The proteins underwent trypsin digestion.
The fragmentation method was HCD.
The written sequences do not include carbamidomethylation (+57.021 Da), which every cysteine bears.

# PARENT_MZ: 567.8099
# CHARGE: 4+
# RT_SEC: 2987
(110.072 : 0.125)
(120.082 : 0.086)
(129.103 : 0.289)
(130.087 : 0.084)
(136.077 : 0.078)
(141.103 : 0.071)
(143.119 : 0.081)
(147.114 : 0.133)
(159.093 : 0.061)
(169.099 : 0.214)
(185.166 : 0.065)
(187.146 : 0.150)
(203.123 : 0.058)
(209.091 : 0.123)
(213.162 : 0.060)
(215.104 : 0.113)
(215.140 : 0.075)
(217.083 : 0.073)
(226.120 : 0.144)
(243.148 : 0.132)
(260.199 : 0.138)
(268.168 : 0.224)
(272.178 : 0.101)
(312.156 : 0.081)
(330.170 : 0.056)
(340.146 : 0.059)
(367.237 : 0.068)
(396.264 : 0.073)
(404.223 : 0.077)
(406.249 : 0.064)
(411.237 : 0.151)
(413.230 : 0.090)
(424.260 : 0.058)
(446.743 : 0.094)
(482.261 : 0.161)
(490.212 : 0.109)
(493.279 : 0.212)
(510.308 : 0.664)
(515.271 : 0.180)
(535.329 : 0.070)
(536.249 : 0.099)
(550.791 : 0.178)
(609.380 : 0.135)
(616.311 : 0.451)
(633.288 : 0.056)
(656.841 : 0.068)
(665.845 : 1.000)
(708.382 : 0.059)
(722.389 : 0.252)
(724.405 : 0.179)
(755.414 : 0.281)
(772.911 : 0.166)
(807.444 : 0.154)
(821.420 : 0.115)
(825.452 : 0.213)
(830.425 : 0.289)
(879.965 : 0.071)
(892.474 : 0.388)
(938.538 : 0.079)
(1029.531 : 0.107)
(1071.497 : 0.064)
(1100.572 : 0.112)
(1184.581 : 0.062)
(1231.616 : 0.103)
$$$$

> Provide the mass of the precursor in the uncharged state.
In daltons, 2267.210, from (m/z − 1.00728) × 4.

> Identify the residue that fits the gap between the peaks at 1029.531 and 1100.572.
The step is 71.041; alanine (A) has residue mass 71.037 and matches it.

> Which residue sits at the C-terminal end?
Lysine, i.e. K.

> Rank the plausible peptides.
NKPAVVDTIVMAHHGYFQLK (99%)

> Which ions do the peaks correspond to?
immonium H = 110.072, immonium F = 120.082, y1-18 = 129.103, y1-17 = 130.087, immonium Y = 136.077, int. PA-28 = 141.103, y1 = 147.114, int. PA = 169.099, int. IV-28 = 185.166, int. TI-28 = 187.146, int. IV = 213.162, int. VD = 215.104, int. TI = 215.140, int. DT = 217.083, b2-17 = 226.120, b2 = 243.148, y2 = 260.199, y4^2+ = 268.168, int. DTI-18 = 312.156, int. DTI = 330.170, int. MAH = 340.146, int. PAVV = 367.237, int. KPAV = 396.264, b8-18^2+ = 404.223, b4 = 411.237, b8^2+ = 413.230, y7^2+ = 446.743, int. PAVVD = 482.261, b5-17 = 493.279, b5 = 510.308, y8^2+ = 515.271, y4 = 535.329, y9^2+ = 550.791, b6 = 609.380, y10^2+ = 616.311, y11^2+ = 665.845, y12^2+ = 722.389, b7 = 724.405, y6 = 755.414, y13^2+ = 772.911, b8-18 = 807.444, y14-18^2+ = 821.420, b8 = 825.452, y14^2+ = 830.425, y15^2+ = 879.965, y7 = 892.474, b9 = 938.538, y8 = 1029.531, y9 = 1100.572, y10 = 1231.616

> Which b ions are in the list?
b2, b4, b5, b6, b7, b8 and b9.

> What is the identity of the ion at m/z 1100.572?
m/z 1100.572 represents y9, namely the last 9 residues (AHHGYFQLK), charge 1+.

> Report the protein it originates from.
UDP-glucose:glycoprotein glucosyltransferase 2 (UGGT2, Q9NYU1), residues 1116 to 1135.